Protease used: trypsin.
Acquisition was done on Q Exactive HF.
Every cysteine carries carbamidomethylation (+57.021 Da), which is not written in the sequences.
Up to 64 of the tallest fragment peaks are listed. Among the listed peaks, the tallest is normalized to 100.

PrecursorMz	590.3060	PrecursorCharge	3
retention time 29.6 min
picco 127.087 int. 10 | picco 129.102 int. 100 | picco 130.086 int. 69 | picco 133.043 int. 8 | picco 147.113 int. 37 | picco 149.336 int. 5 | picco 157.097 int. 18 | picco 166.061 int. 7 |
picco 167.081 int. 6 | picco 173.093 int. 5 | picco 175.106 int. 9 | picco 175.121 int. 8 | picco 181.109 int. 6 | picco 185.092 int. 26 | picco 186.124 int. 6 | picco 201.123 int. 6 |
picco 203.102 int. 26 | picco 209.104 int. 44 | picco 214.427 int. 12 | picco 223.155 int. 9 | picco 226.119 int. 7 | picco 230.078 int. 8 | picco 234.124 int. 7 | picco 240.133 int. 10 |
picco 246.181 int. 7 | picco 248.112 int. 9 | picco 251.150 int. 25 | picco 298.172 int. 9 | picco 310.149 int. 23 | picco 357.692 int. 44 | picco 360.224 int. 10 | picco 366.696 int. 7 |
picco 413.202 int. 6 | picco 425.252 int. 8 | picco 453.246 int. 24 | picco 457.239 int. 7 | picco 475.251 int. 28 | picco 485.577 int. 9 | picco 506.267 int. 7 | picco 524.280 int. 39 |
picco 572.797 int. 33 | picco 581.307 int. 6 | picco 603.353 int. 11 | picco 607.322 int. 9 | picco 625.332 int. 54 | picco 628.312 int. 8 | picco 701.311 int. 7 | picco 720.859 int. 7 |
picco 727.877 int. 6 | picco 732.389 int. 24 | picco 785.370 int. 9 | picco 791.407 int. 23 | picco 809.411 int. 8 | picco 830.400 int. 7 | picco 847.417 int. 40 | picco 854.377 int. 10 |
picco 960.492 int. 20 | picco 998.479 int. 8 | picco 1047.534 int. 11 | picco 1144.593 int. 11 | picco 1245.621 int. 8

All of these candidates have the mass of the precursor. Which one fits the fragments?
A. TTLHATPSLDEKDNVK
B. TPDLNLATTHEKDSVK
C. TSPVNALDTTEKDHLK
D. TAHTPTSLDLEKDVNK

A, TTLHATPSLDEKDNVK.

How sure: 99%
What each peak is: y1-18 at 129.102, y1-17 at 130.086, y1 at 147.113, internal AT at 173.093, a2 at 175.106, internal HA-28 at 181.109, b2-18 at 185.092, internal SL at 201.123, b2 at 203.102, internal HA at 209.104, internal LH-28 at 223.155, internal DN at 230.078, y2 at 246.181, internal LH at 251.150, b3-18 at 298.172, internal HAT at 310.149, y6-18^2 at 357.692, y3 at 360.224, y6^2 at 366.696, internal PSLD at 413.202, a4 at 425.252, b4 at 453.246, y4-18 at 457.239, y4 at 475.251, b5-18 at 506.267, b5 at 524.280, y10^2 at 572.797, y5 at 603.353, b6-18 at 607.322, b6 at 625.332, y6 at 732.389, b8-18 at 791.407, b8 at 809.411, y7 at 847.417, y8 at 960.492, y9 at 1047.534, y10 at 1144.593, y11 at 1245.621